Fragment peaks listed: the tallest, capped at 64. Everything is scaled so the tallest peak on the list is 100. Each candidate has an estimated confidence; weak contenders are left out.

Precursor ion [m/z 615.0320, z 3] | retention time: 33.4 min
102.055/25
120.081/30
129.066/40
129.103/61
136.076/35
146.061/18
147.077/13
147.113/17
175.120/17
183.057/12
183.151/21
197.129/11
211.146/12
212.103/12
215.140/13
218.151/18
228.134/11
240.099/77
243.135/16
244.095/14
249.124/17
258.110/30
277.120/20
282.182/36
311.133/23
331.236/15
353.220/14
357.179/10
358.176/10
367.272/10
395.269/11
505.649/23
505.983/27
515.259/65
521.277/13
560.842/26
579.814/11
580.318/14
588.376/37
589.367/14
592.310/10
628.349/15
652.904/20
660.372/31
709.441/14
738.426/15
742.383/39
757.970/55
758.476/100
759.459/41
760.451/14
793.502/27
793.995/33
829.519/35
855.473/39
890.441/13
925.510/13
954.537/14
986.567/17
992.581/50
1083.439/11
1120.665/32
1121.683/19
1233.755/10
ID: EQAPLAIKYAGISAVLAK - 99%
Molecular formula: C85H143N21O24 | Calculated monoisotopic mass: 1842.0615 Da | Mass error: +6.9 ppm | Explained intensity: 59% | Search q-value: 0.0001 | Order not shown by the fragments: E1-Q2, G11-I12, S13-V15
Fragment matches: y8 at 758.476, b2-H2O at 240.099, y1-H2O at 129.103, y15^2 at 757.970, y10 at 992.581, int(AG) at 129.066, y6 at 588.376, int(APL) at 282.182, y9 at 829.519, immonium Y at 136.076, y11 at 1120.665, b2 at 258.110, y15^3 iso1 at 505.983, y16^2 at 793.502, y11^2 at 560.842, a1 at 102.055, b3-H2O at 311.133, y15^3 at 505.649, int(PL-CO) at 183.151, y13^2 at 652.904, y2 at 218.151, y1 at 147.113, b12^2 at 628.349, y3 at 331.236, y14^2 at 709.441, int(APLA) at 353.220, b5-H2O at 521.277, int(PL) at 211.146, int(PLAI) at 395.269, y12 at 1233.755, b6-H2O at 592.310

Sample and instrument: This one is from Desulfofundulus sp. TPOSR. The sample: strain: TPOSR (DSM 110707); genome: GCF_011393055.1; material: cells; treatment: lactate (20 mM) as electron donor; time: mid-exponential phase. Cleaved with trypsin. MS/MS on Orbitrap Exploris 480, fragmentation by HCD.